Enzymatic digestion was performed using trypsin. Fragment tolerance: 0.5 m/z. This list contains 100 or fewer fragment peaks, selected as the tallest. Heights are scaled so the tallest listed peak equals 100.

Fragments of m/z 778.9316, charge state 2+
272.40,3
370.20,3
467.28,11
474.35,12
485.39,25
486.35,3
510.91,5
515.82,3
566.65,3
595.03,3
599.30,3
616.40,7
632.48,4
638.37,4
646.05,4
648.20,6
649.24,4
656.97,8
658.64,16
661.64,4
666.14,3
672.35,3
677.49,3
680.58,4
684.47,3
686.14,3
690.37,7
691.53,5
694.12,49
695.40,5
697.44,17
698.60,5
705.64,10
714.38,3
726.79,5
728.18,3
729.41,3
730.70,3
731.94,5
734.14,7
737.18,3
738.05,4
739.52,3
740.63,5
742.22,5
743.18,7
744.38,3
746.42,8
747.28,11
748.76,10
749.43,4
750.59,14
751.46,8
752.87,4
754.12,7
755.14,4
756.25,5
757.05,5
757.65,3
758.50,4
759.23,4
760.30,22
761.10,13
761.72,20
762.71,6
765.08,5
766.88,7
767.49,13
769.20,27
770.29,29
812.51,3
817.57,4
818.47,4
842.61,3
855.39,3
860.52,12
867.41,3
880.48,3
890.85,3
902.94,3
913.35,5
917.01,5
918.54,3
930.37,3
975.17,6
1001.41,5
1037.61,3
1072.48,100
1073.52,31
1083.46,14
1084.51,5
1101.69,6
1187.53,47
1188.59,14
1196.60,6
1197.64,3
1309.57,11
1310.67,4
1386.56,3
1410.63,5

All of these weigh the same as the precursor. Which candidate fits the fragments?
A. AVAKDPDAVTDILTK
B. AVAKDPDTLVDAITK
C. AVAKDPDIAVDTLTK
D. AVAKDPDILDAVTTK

Answer: A, AVAKDPDAVTDILTK. Per candidate, the matched b and y ions number 20 for A, 18 for B, 17 for C and 15 for D.

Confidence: firm, 99%
Peak identities: {"y10": 1072.48, "y13^2": 694.12, "y11": 1187.53, "y10 isotope": 1073.52, "b5": 485.39, "b7": 697.44, "y12^2": 658.64, "y11 isotope": 1188.59, "b11": 1083.46, "y4": 474.35, "y8": 860.52, "b5-18": 467.28, "b13": 1309.57, "y6": 690.37, "b12": 1196.60, "b7 isotope": 698.60, "b11 isotope": 1084.51, "b14": 1410.63, "b13 isotope": 1310.67, "b9": 867.41, "b12 isotope": 1197.64, "b4": 370.20, "y6-18": 672.35, "b5 isotope": 486.35}